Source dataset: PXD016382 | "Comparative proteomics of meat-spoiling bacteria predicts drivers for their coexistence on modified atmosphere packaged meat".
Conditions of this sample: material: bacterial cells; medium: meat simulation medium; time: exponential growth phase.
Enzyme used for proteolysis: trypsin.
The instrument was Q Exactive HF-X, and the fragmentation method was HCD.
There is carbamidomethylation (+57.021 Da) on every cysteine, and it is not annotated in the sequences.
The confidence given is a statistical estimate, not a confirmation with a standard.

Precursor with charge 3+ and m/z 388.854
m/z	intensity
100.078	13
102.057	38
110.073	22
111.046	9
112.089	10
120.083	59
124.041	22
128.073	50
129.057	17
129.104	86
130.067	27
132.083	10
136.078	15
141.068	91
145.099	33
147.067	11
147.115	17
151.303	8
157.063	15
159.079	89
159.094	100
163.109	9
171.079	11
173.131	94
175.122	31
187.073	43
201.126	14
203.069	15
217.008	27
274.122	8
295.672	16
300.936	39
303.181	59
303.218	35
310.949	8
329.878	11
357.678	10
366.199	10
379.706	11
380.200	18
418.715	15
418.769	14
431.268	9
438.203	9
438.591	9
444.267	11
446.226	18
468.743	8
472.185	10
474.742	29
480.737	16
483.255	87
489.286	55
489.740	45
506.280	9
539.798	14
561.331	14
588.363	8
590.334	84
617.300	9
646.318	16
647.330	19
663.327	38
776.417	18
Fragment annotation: 175.122: y1 | 303.218: y2 | 489.286: y4 | 590.334: y5 | 295.672: y5++ | 776.417: y6 | 446.226: y7++ | 489.740: y8++ | 187.073: b2 | 379.706: y6-H2O++ | 380.200: y6-NH3++ | 480.737: y8-H2O++ | 159.079: a2 | 102.057: imm E | 112.089: imm R-NH3 | 159.094: imm W
Best candidate: GESDWTGEKR, probability 99%
Chemical formula: C48H73N15O19
Calculated monoisotopic mass: 1163.5207 Da
Share of listed intensity explained: 35%
Backbone bonds with an ion: 7 of 9
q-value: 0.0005
Source protein: LysR family transcriptional regulator (ccpC, A0A1D2JZU7)
Residues: 148-157
Measured neutral mass: 1163.540 Da